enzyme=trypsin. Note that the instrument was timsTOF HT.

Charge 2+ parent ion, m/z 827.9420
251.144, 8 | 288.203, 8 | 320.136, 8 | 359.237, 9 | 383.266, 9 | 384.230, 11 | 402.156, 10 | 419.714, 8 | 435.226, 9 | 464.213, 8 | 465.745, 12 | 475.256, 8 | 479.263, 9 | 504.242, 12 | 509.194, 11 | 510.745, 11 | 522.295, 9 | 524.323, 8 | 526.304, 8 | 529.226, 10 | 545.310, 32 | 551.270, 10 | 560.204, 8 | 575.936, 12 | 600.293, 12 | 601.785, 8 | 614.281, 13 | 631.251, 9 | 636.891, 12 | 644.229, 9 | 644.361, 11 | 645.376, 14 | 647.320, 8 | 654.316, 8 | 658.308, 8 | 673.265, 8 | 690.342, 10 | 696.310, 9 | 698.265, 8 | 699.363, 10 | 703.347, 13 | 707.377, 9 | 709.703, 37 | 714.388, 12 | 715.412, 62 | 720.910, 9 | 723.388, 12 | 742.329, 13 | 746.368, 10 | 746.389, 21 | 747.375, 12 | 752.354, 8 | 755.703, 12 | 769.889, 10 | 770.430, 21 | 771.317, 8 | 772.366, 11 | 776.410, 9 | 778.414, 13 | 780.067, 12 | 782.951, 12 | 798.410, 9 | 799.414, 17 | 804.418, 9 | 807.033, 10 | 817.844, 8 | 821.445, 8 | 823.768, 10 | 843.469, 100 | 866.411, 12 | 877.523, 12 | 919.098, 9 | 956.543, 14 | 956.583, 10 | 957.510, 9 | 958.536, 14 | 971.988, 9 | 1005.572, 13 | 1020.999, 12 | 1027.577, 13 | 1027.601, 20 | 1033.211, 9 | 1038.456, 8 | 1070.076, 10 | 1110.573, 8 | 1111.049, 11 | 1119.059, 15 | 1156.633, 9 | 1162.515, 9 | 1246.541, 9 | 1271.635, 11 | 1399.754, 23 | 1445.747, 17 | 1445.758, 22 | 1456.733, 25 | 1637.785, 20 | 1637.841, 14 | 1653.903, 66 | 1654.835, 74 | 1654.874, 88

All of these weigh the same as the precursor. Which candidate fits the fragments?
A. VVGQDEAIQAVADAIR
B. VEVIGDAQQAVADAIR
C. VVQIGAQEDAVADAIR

Which one? A, VVGQDEAIQAVADAIR.

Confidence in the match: firm
Fragment annotation:
288.203	y2
359.237	y3
384.230	b4
545.310	y5
644.361	y6
715.412	y7
769.889	y15-NH3++
778.414	y15++
843.469	y8
956.543	y9
1027.601	y10
1110.573	b11
1156.633	y11
1271.635	y12
1456.733	y14
1654.874	precursor